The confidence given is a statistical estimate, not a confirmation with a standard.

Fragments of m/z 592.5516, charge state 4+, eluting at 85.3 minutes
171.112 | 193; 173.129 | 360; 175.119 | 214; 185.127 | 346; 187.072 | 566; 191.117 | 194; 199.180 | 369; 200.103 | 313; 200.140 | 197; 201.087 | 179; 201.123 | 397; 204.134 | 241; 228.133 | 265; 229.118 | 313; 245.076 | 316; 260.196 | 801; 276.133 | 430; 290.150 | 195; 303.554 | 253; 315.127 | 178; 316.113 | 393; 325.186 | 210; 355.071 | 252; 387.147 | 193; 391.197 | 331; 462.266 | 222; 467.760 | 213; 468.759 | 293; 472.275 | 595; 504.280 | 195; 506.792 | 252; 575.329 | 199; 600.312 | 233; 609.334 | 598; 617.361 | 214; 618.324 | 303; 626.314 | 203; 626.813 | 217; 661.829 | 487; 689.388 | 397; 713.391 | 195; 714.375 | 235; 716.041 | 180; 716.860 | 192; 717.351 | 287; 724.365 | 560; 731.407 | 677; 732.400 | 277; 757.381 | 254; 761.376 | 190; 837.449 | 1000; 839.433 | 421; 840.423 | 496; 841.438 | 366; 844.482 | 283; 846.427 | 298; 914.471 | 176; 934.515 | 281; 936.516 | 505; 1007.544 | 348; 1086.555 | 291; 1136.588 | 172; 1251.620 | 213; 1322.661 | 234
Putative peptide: AAFQSLLDAQADEAVLDHPDLK
Estimated probability: 99%
Calculated monoisotopic mass: 2366.1754 Da; Precursor error: +0.8 ppm; Matched intensity: 63%; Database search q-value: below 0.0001; Source protein: COMM domain-containing protein 3 (COMMD3, Q3SZ76); Protein positions: 31-52; Protein's organism: Bos taurus; Measured neutral mass: 2366.177 Da
Fragment matches: AV internal 171.112 | SL-CO internal 173.129 | DA internal 187.072 | AQ internal 200.103 | EA internal 201.087 | SL internal 201.123 | LD internal 229.118 | DE internal 245.076 | y2 260.196 | FQ internal 276.133 | b3 290.150 | DAQ internal 315.127 | ADE internal 316.113 | y8++ 468.759 | y4 472.275 | y9++ 504.280 | b6-H2O 600.312 | y5 609.334 | b6 618.324 | y11++ 626.314 | y11++ isotope 626.813 | y12++ 661.829 | b7-H2O 713.391 | b7-NH3 714.375 | y13-H2O++ 716.860 | y13-NH3++ 717.351 | y6 724.365 | b7 731.407 | y14++ 761.376 | y7 837.449 | b8 846.427 | y8 936.516 | y9 1007.544 | y10 1136.588 | y11 1251.620 | y12 1322.661

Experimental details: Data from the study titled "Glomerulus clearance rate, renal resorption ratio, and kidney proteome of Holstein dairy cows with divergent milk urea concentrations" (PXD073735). This sample is of Bos taurus origin. Experimental condition: strain: German Holstein; material: kidney cortex and medulla; medium: total mixed ration, 15% crude protein. Enzyme: trypsin. Measurements were performed with Q Exactive HF as the instrument.